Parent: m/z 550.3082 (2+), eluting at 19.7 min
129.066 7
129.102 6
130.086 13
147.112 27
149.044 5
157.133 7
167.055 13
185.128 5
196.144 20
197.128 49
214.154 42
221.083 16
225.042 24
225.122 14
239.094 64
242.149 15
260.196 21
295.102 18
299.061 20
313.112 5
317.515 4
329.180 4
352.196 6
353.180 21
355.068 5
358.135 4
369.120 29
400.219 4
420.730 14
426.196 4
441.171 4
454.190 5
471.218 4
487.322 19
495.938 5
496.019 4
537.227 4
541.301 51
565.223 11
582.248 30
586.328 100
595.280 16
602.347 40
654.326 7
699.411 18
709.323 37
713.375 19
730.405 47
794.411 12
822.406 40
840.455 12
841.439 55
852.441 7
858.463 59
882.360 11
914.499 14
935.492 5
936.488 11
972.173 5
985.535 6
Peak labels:
147.112: y1
260.196: y2
487.322: y4
602.347: y5
730.405: y6
858.463: y7
242.149: b2
129.102: y1-H2O
130.086: y1-NH3
713.375: y6-NH3
840.455: y7-H2O
841.439: y7-NH3
420.730: y7-H2O 2+
225.122: b2-NH3
352.196: b3-H2O
353.180: b3-NH3
595.280: b5-H2O
709.323: b6-H2O
822.406: b7-H2O
935.492: b8-H2O
214.154: a2
541.301: parent-H2O 2+
358.135: int QDN
471.218: int QDNL
Plausible peptides:
* QIQQDNLIK | 99%
Molecular formula: C47H82N14O16 | Monoisotopic mass: 1098.6033 Da | Precursor error: -1.3 ppm | Explained intensity: 51% | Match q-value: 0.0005 | Protein: Uncharacterized protein (SS50377_15609, V6LUX3) | Protein's organism: Spironucleus salmonicida

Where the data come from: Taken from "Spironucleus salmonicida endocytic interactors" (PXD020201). The sample was sourced from Spironucleus salmonicida. Digested with trypsin. Instrument for these spectra: Orbitrap Fusion Lumos.